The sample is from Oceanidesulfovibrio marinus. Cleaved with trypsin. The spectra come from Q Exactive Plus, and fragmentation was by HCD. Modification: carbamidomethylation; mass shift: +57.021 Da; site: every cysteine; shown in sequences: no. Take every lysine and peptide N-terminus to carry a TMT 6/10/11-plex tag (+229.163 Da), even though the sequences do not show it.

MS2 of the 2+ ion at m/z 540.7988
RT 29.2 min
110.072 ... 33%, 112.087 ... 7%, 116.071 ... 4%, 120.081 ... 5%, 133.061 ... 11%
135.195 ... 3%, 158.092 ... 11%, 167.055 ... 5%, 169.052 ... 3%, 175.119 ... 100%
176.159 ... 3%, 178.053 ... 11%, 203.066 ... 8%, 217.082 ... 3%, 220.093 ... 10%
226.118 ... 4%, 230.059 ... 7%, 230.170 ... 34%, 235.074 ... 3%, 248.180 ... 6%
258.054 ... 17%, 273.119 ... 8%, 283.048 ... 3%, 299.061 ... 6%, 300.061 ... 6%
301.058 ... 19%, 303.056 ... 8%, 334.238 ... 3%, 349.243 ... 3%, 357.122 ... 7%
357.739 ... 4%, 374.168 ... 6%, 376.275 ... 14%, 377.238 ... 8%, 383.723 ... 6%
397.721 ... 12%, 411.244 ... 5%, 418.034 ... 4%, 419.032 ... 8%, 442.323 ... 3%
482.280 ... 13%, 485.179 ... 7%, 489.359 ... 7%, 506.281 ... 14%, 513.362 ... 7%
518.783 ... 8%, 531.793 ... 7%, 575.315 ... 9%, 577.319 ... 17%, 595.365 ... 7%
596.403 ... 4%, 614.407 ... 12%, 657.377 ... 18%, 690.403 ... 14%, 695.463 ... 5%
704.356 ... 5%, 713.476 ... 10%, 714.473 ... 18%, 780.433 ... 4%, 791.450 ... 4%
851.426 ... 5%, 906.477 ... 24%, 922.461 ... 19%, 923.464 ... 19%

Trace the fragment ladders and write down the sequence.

Precursor m/z 540.7988 at 2+ works out to 1079.583 Da neutral mass.

Starting from water plus a proton (19.018), the y series reads from the C-terminus:
y1 175.119: +156.101 = R
y ion 575.315: +400.196 = unidentified residues
y ion 704.356: +129.041 = E
From the final y ion to the full peptide (MH+): 376.23 = F with the terminal +229.16

Here is the b series, read from the N-terminus and starting from a proton (1.007):
b1 377.238: +376.231 = F with the terminal +229.16
b2 506.281: +129.043 = E
b3 577.319: +71.038 = A
b4 690.403: +113.084 = L/I
b5 791.450: +101.047 = T
b6 906.477: +115.027 = D
From the final b ion to the whole peptide (MH+ minus water): 156.10 = R

Match = FEALTDR, mass (calc.) = 1079.581 Da. Note that the steps do not separate L from I.

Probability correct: 0.99
Peak assignments: 112.087 is immonium R-NH3, 120.081 is immonium F, 158.092 is y1-NH3, 175.119 is y1, 230.170 is intact tag, 273.119 is y2-NH3, 349.243 is a1, 374.168 is y3-NH3, 377.238 is b1, 506.281 is b2, 531.793 is p-H2O 2+, 575.315 is y5, 577.319 is b3, 690.403 is b4, 704.356 is y6, 791.450 is b5, 906.477 is b6